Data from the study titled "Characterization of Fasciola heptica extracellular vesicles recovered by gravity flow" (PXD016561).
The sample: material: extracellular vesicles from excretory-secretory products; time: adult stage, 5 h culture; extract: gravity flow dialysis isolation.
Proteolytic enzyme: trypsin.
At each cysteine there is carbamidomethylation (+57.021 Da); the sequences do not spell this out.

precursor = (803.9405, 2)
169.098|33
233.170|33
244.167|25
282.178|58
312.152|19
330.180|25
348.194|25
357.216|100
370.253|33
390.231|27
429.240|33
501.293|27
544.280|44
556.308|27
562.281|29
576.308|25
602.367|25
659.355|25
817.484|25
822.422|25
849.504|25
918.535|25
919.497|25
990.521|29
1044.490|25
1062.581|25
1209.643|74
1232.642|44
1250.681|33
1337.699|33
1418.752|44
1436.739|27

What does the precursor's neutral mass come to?
A neutral mass of 1605.866 Da follows from (m/z − 1.00728) × 2.

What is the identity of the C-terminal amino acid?
K (lysine).

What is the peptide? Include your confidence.
LGVGAFNMM[Oxidation]ISLLPK
Probability correct: 95%

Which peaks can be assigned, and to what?
244.17,y2
659.36,b7
817.48,y7
1062.58,y9
1209.64,y10
1337.70,y12
1418.75,y13-18

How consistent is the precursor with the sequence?
Referenced to the computed m/z of 803.9384, the error is +2.6 ppm.

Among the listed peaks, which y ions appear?
y2, y7, y9, y10 and y12.

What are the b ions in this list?
b7.

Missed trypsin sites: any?
No missed sites.